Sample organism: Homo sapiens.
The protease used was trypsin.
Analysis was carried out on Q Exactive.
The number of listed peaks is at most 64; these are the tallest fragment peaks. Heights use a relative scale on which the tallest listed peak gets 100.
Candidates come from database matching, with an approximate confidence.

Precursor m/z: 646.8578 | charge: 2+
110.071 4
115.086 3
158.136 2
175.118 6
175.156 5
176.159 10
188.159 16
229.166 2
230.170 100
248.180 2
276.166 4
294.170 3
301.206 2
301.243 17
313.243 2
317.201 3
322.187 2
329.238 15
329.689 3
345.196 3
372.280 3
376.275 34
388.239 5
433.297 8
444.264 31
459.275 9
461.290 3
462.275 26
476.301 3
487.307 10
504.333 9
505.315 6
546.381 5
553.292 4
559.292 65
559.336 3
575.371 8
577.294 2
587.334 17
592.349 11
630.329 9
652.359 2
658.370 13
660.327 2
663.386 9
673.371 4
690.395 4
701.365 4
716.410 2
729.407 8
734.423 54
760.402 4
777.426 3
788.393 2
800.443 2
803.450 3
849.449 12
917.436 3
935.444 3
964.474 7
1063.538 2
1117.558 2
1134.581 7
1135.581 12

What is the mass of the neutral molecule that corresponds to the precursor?
The value is 1291.701 Da, the product of (m/z − 1.00728) and 2.

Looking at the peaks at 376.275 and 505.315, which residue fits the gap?
The match is glutamate (E): gap 129.040, residue mass 129.043.

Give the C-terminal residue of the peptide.
The residue is lysine (K).

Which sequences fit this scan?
{"(+229.16)-VDN(+0.98)AASEK(+229.16)": 0.99}

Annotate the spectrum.
230.170 -> intact tag, 301.243 -> a1, 329.238 -> b1, 376.275 -> y1, 444.264 -> b2, 487.307 -> y2-H2O, 505.315 -> y2, 559.292 -> b3, 592.349 -> y3, 630.329 -> b4, 663.386 -> y4, 673.371 -> a5, 701.365 -> b5, 716.410 -> y5-H2O, 734.423 -> y5, 760.402 -> a6, 788.393 -> b6, 849.449 -> y6, 917.436 -> b7, 964.474 -> y7

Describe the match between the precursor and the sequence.
theoretical_mz=646.8585; error=-1.2 ppm.